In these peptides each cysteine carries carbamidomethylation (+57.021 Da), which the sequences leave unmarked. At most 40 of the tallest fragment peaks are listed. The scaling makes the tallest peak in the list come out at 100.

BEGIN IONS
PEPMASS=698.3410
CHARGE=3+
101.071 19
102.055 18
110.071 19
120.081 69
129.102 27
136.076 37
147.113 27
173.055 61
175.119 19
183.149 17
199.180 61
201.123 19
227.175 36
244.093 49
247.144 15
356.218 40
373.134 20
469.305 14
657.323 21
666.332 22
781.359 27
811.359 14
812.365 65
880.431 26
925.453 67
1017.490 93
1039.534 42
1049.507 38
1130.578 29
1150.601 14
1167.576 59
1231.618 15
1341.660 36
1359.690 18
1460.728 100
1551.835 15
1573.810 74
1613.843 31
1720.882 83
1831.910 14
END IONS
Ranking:
1. DGAEFLTQTIHVDWAFSR (99%)
Modified residues: none
Chemical formula: C95H137N25O29
Calculated mass: 2092.0014 Da
Precursor mass error: -0.1 ppm
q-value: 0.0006
Observed mass: 2092.001 Da
Stretches of unproven order: D1-G2, W14-S17
Annotation: 175.119 [y1], 666.332 [y5], 781.359 [y6], 880.431 [y7], 1017.490 [y8], 1130.578 [y9], 1231.618 [y10], 1359.690 [y11], 1460.728 [y12], 1573.810 [y13], 1720.882 [y14], 925.453 [y15^2+], 173.055 [b2], 244.093 [b3], 373.134 [b4], 1341.660 [y11-H2O], 1831.910 [y15-H2O], 101.071 [immonium Q], 102.055 [immonium E], 110.071 [immonium H], 120.081 [immonium F]

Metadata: Organism(s): Nicotiana benthamiana. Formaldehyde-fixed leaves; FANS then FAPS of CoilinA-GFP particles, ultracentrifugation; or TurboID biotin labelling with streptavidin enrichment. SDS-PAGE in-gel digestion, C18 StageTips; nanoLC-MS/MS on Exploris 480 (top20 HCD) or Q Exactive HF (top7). Experimental condition: material: leaf nuclear fractions and isolated Cajal bodies; extract: fluorescence-activated sorted nuclei and particles, crosslink reversed; method: label-free, Orbitrap Exploris 480, top20 HCD; pooled peak list. Digestion of the proteins employed trypsin. Note that fragments of known charge are reported as if singly charged.